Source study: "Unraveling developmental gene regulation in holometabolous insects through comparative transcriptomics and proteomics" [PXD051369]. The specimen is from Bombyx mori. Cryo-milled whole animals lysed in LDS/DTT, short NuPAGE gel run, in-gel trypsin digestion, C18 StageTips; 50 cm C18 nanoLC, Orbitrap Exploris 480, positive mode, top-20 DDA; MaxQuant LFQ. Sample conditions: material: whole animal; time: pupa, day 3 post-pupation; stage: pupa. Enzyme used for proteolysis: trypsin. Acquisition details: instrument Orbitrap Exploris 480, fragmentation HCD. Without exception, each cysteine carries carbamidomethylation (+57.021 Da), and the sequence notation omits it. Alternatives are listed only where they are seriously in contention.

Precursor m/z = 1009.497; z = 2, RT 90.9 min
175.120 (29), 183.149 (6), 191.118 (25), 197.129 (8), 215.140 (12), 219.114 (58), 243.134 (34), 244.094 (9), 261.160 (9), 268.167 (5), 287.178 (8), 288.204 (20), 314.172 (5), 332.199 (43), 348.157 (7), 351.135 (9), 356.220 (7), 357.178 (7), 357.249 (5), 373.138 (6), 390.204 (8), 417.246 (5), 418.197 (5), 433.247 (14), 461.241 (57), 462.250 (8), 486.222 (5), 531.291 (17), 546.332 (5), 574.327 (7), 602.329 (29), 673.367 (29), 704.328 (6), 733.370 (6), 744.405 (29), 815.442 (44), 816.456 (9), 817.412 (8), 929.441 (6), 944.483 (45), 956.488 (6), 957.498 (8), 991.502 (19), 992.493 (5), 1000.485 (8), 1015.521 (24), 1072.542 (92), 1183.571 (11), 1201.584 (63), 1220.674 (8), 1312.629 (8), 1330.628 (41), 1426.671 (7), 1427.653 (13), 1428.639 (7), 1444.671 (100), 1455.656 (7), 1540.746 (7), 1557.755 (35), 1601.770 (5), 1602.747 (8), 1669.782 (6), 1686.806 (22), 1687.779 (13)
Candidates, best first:
#1 AFIEINEEGAEAAAANEIR	99%
Mods: none
Monoisotopic mass: 2016.9752 Da
Bonds covered: 17 of 18
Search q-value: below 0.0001
Protein: Serpin domain-containing protein (692739, A0A8R2C6H6)
Position in protein: 335-353
Taxon: Bombyx mori
Observed mass: 2016.979 Da
Order not fixed by the main ion series: A1-F2
Marked peaks:
y14: 1444.671
y11: 1072.542
y12: 1201.584
b2: 219.114
b4: 461.241
y9: 944.483
y8: 815.442
b3: 332.199
y13: 1330.628
y15: 1557.755
int(IE): 243.134
y7: 744.405
y6: 673.367
y5: 602.329
y1: 175.120
a2: 191.118
y10: 1015.521
y16: 1686.806
y2: 288.204
y4: 531.291
a4: 433.247
y14-NH3: 1427.653
int(IE-CO): 215.140
y12-H2O: 1183.571
int(FI): 261.160
int(NE): 244.094
y13-H2O: 1312.629
int(FIE): 390.204
b7: 817.412
parent-H2O^2: 1000.485
int(EIN): 357.178
b5: 574.327
y14-H2O: 1426.671
int(IEI): 356.220
y16-NH3: 1669.782
int(NEE): 373.138
y3: 417.246
int(EINE): 486.222
a5: 546.332